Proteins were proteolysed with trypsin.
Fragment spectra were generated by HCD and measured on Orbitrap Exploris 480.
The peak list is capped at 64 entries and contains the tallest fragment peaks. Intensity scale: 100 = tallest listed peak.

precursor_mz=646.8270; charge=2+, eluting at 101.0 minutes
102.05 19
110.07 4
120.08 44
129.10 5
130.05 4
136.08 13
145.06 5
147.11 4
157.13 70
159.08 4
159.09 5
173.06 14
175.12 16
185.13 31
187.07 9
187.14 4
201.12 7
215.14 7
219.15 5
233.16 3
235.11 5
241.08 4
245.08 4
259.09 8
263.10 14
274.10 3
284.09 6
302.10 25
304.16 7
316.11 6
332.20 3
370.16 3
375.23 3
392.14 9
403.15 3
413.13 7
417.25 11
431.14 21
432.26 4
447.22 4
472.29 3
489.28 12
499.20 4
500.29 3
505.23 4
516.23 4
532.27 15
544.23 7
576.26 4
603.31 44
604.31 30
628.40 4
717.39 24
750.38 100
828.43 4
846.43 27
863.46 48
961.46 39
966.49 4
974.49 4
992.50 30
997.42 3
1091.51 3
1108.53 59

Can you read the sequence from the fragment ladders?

At charge 2+, a precursor m/z of 646.8270 gives a neutral mass of 1291.639 Da.

With water plus a proton (19.018) as the starting point, the y ladder from the C-terminus reads:
y1 175.12: +156.10 = R
y3 375.23: +200.11 = a gap that could be L/I + S, or T + V
y4 489.28: +114.05 = N
y5 604.31: +115.03 = D
y6 717.39: +113.08 = L/I
y7 846.43: +129.04 = E
y8 961.46: +115.03 = D
y9 1108.53: +147.07 = F
Final y -> MH+: 184.12 = a gap that could be A + L/I

b series, reading in from the N-terminus, initial value a proton (1.007):
b2 185.13: +184.12 = a gap that could be A + L/I
b3 332.20: +147.07 = F
b4 447.22: +115.02 = D
b5 576.26: +129.04 = E

Sequence with mass gaps: {184.12}FDELDN{200.11}R. Leu and Ile weigh the same, so both are written L.

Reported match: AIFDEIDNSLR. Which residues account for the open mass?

AI weighs 184.121, for the gap of 184.12.
SL weighs 200.116, for the gap of 200.11.
The peptide's calculated mass is 1291.641 Da.

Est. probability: 99%
Explained peaks:
157.13,a2
1108.53,y9
120.08,immonium F
961.46,y8
185.13,b2
604.31,y5
846.43,y7
717.39,y6
102.05,immonium E
175.12,y1
263.10,int. FD
489.28,y4
392.14,int. FDE
201.12,int. SL
235.11,int. FD-CO
576.26,b5
505.23,int. IFDE
828.43,y7-H2O
245.08,int. DE
447.22,b4
375.23,y3
332.20,b3
Likely co-fragmented peptide: DGEELFADIER (2+, m/z 647.30): b2 173.06, b3 302.10, y2 304.16, y3 417.25, b4 431.14, y4 532.27, b5 544.23, y5 603.31, y6 750.38, y7 863.46, y8 992.50